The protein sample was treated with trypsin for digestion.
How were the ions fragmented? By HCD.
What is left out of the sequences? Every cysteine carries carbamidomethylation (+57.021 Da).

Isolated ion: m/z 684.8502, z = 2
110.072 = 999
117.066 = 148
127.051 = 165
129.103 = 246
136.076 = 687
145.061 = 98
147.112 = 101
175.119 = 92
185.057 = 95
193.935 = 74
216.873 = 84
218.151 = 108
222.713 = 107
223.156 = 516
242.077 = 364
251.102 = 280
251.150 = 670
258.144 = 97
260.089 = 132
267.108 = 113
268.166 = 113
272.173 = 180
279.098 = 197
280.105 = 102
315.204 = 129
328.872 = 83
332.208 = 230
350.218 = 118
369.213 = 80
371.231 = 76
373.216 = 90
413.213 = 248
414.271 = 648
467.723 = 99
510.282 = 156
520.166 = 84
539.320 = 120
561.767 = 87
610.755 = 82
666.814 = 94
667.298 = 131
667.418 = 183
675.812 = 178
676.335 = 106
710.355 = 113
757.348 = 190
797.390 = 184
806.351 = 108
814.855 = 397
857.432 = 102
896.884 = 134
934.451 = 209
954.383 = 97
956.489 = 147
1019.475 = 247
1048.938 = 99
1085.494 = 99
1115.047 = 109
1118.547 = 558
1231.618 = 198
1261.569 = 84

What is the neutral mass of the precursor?
Result 1367.686 Da; calc: (m/z − 1.00728) × 2.

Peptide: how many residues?
Length: 11 residues.

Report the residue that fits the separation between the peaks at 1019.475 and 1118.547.
The residue matching the gap of 99.072 is valine (V), residue mass 99.068.

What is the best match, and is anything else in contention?
HLVSQEYVHEK
Probability: 99%
Not ruled out: none

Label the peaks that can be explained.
{"Imm-H": 110.072, "Imm-Y": 136.076, "b2": 251.150, "y9": 1118.547, "a2": 223.156, "y3": 413.213, "y8": 1019.475, "y1-H2O": 129.103, "b3-H2O": 332.208, "y10": 1231.618, "b8": 956.489, "b3": 350.218, "internal HE": 267.108, "precursor-NH3^2": 676.335, "y1": 147.112, "y2-H2O": 258.144}
Apparently also in the isolation window: GSDYDYNNSTHSAEHTPR (3+, m/z 684.29): b2 145.061, y1 175.119, b3 260.089, y2 272.173, y3 373.216, y6 710.355, y7 797.390, y8 934.451